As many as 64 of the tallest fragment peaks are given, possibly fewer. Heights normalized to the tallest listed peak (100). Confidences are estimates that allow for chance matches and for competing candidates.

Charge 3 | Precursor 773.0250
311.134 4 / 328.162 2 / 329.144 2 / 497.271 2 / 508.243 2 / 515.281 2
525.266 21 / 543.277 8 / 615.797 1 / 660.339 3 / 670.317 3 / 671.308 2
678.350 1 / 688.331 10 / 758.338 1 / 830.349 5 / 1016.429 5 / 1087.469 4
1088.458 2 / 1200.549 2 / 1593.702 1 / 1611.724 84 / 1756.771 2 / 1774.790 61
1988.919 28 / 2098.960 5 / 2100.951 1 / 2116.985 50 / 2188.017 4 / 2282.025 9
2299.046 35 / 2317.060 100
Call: EAQK[hydroxyisobutyryl]YPNAELAWC[Carbamidomethyl]QEEHK
Confidence in the match: highly likely, 90%
Close rivals: none close
Mods: hydroxyisobutyrylation on K4 and carbamidomethylation on C13; Elemental formula: C101H149N27O34S; Precursor mass error: +2.2 ppm; Bonds covered: 10 of 17; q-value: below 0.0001; Species: Mus musculus; Measured neutral mass: 2316.053 Da
Fragment matches: {"311.134": "b3-H2O", "329.144": "b3", "515.281": "a4", "525.266": "b4-H2O", "543.277": "b4", "670.317": "y5", "688.331": "b5-H2O", "830.349": "y6", "1016.429": "y7", "1087.469": "y8", "1200.549": "y9", "1593.702": "y13-H2O", "1611.724": "y13", "1756.771": "y14-H2O", "1774.790": "y14", "1988.919": "y15", "2098.960": "y16-H2O", "2116.985": "y16", "2188.017": "y17", "2317.060": "parent"}

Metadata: Biological source: Mus musculus. Conditions of this sample: material: kidney. Protein cleavage by trypsin. Analysis was carried out on timsTOF Pro. Processing: isotope clusters collapsed and converted to charge 1; other peaks left as measured.